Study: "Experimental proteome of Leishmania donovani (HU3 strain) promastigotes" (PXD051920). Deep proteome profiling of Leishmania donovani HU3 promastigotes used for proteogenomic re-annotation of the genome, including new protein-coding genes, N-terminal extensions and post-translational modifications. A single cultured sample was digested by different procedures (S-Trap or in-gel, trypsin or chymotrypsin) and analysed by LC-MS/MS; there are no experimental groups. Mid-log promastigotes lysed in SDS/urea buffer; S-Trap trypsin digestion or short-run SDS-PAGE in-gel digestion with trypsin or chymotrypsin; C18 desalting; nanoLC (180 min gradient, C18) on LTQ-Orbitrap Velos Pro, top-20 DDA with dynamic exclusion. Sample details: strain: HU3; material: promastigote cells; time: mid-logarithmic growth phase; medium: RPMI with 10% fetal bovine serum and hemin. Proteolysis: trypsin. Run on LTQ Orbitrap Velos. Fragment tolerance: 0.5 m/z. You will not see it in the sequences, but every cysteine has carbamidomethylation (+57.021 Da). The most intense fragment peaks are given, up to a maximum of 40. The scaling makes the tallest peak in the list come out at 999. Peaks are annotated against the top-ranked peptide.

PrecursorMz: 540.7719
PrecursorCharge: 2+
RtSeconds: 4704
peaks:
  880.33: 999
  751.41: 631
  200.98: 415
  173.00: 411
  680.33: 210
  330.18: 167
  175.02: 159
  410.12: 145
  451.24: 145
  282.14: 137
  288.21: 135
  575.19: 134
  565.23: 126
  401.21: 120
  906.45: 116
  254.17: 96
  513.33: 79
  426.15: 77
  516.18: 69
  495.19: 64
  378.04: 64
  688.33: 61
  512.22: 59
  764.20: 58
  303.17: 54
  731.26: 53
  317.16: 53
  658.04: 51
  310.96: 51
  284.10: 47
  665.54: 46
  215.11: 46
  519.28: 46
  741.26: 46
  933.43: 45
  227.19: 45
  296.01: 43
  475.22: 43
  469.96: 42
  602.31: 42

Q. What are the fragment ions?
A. 175.02 = y1 | 288.21 = y2 | 451.24 = y3 | 565.23 = y4 | 680.33 = y5 | 751.41 = y6 | 880.33 = y7 | 200.98 = b2 | 330.18 = b3 | 401.21 = b4 | 516.18 = b5 | 906.45 = b8 | 173.00 = a2 | 602.31 = a6

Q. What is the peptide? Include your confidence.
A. SLEADNYIR - confident, 99%

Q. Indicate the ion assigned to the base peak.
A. Ion: y7. m/z: 880.33. Corresponds to the last 7 residues (EADNYIR), charge 1+.

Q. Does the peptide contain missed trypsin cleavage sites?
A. None were missed.

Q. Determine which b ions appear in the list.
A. b2, b3, b4, b5 and b8.

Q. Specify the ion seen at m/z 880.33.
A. m/z: 880.33 | Ion: y7 | Description: the last 7 residues (EADNYIR), charge 1+